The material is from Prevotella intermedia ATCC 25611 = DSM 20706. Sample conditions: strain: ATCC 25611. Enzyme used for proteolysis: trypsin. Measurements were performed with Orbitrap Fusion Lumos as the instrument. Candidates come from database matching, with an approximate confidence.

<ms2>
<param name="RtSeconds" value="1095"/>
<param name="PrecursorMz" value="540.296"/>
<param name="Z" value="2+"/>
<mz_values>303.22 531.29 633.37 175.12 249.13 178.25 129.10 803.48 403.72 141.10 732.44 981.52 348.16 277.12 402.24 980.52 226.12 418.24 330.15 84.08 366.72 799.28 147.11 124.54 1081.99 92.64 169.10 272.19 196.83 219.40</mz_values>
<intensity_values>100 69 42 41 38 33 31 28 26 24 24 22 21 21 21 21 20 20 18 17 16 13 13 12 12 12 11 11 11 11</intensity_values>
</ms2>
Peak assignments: {"y2": 303.22, "precursor-H2O++": 531.29, "y5": 633.37, "y1": 175.12, "a2": 249.13, "y7": 803.48, "y6": 732.44, "b3": 348.16, "b2": 277.12, "y7++": 402.24, "y3": 418.24, "b3-H2O": 330.15, "K-NH3 immonium": 84.08, "y6++": 366.72}
Likeliest peptide: EFAVSKN[Deamidated]KR
Conf.: 0.99
Share of listed intensity explained: 63%; Cleavages seen: 6 of 8; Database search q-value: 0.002